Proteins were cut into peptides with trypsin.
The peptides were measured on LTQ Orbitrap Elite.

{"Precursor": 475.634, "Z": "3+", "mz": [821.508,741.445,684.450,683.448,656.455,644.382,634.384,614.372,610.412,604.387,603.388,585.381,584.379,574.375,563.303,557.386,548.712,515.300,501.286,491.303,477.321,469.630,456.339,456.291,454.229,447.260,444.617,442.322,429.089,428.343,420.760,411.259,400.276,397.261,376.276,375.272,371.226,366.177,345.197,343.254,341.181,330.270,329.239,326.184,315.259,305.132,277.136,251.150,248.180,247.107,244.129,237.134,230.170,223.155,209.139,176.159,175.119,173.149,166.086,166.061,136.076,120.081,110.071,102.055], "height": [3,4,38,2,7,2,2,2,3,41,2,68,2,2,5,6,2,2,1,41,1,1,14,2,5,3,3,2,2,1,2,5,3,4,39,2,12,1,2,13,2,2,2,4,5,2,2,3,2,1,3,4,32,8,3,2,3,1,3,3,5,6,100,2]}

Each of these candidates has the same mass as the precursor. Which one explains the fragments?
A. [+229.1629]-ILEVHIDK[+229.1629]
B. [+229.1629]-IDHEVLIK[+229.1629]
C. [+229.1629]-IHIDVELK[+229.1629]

Which one? A, [+229.1629]-ILEVHIDK[+229.1629]. Match counts for b and y ions: 12 for A, 2 for B and 2 for C.

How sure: 99%
Ions assigned: 102.055 [Imm-E]; 110.071 [Imm-H]; 209.139 [int VH-CO]; 223.155 [int HI-CO]; 230.170 [tag ion]; 237.134 [int VH]; 251.150 [int HI]; 315.259 [a1]; 343.254 [b1]; 366.177 [int EVH]; 371.226 [y4^2]; 376.276 [y1]; 411.259 [b5^2]; 420.760 [y5^2]; 428.343 [a2]; 456.339 [b2]; 469.630 [prec-H2O^3]; 491.303 [y2]; 557.386 [a3]; 585.381 [b3]; 604.387 [y3]; 656.455 [a4]; 684.450 [b4]; 741.445 [y4]; 821.508 [b5]